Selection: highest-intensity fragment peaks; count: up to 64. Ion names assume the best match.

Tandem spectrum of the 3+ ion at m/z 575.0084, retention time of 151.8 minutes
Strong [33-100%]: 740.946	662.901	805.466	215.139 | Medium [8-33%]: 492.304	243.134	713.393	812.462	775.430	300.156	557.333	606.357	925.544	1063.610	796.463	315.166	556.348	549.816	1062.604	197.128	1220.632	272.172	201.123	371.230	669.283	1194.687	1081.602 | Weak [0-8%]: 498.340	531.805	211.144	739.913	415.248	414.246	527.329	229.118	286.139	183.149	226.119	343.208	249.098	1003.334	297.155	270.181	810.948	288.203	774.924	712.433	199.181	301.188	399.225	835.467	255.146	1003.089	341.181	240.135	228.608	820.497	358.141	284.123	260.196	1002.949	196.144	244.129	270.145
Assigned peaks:
y2 288.203
y4 498.340
y8²⁺ 492.304
y9²⁺ 549.816
y10²⁺ 606.357
y11²⁺ 662.901
y12²⁺ 712.433
y13²⁺ 740.946
y14²⁺ 805.466
b2 243.134
b3 300.156
b4 399.225
y9-NH3 1081.602
y10-NH3 1194.687
y14-H2O²⁺ 796.463
a2 215.139
a4 371.230
internal-PL-CO 183.149
internal-LD-CO 201.123
internal-PL 211.144
internal-LD 229.118
internal-GVI 270.181
internal-EGV 286.139
Proposed peptide: IEGVILDSELRPLIR
Conf.: 99%
Mods: none
Theoretical neutral mass: 1722.0040 Da
Matched intensity: 56%
Backbone bonds with an ion: 9 of 14
Source protein: ROK family protein (CT0008, Q8KGG0)
Position in protein: 13-27
Protein's organism: Chlorobaculum tepidum
Precursor neutral mass: 1722.003 Da

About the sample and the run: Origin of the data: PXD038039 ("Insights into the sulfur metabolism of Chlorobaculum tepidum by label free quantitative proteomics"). The sample material stems from Chlorobaculum tepidum TLS. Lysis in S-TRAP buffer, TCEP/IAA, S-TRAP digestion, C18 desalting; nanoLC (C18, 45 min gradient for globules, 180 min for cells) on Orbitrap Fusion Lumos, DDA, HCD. Sample details: material: whole cell lysate; time: 40 hours post incubation. Proteolysis: trypsin. Method used for fragmentation: HCD.